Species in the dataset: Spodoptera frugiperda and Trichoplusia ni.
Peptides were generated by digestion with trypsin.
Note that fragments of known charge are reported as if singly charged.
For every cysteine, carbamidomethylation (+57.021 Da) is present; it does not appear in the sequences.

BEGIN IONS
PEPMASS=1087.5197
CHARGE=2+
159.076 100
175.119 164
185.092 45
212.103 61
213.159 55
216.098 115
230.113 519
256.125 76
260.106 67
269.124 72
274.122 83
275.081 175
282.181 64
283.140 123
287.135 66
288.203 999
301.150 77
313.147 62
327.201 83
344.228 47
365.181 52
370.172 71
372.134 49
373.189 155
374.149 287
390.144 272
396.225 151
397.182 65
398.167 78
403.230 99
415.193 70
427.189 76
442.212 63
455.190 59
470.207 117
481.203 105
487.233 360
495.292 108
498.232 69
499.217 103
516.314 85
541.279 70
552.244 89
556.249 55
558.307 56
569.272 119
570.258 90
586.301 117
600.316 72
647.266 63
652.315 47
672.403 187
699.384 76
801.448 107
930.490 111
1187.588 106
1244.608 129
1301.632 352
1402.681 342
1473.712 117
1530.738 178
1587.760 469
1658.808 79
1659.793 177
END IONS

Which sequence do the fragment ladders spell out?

The precursor ion (m/z 1087.5197, charge 2+) has a neutral mass of 2173.025 Da.

y ions: C-terminus first, starting mass water plus a proton (19.018):
y1 175.119: +156.101 = R
y2 288.203: +113.084 = L/I
y3 403.230: +115.027 = D
y4 516.314: +113.084 = L/I
y 672.403: +156.089 = a mass that would fit R, or G + V
y 801.448: +129.045 = E
y 930.490: +129.042 = E
y 1187.588: +257.098 = a mass that would fit A + W, or C(+57.02) + P, or E + Q
y 1244.608: +57.020 = G
y 1301.632: +57.024 = G
y 1402.681: +101.049 = T
y 1473.712: +71.031 = A
y 1530.738: +57.026 = G
y 1587.760: +57.022 = G
y 1658.808: +71.048 = A
MH+ minus the last y ion: 515.22 = a gap (residues unknown)

The b ladder begins at 1.007 (a proton) and is read from the N-terminus:
b2 159.076: +158.069 = a mass that would fit A + S, or G + T
b3 230.113: +71.037 = A
b4 301.150: +71.037 = A
b5 415.193: +114.043 = N

The complement of y 1658.808 lies 101.04 from b 415.193: T

Combined: <158.069>AANTAGGATGG<257.098>EE<156.089>LDLR. These steps give only the mass of each gap. Read L as L or I.

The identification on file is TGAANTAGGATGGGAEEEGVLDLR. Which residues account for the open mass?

- TG: calculated 158.069, observed 158.069
- GAE: calculated 257.101, observed 257.098
- GV: calculated 156.090, observed 156.089
Total: 2173.025 Da calculated, 2173.025 Da from the precursor.

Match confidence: 0.99
Ion assignments: b2 = 159.076 | y1 = 175.119 | b3-H2O = 212.103 | VL internal = 213.159 | NT internal = 216.098 | b3 = 230.113 | ANT-H2O internal = 269.124 | b4-H2O = 283.140 | ANT internal = 287.135 | y2 = 288.203 | b4 = 301.150 | b5-H2O = 397.182 | b5-NH3 = 398.167 | y3 = 403.230 | b5 = 415.193 | b6-H2O = 498.232 | b6-NH3 = 499.217 | y4 = 516.314 | b7-H2O = 569.272 | y6 = 672.403 | y7 = 801.448 | y8 = 930.490 | y11 = 1187.588 | y12 = 1244.608 | y13 = 1301.632 | y14 = 1402.681 | y15 = 1473.712 | y16 = 1530.738 | y17 = 1587.760 | y18 = 1658.808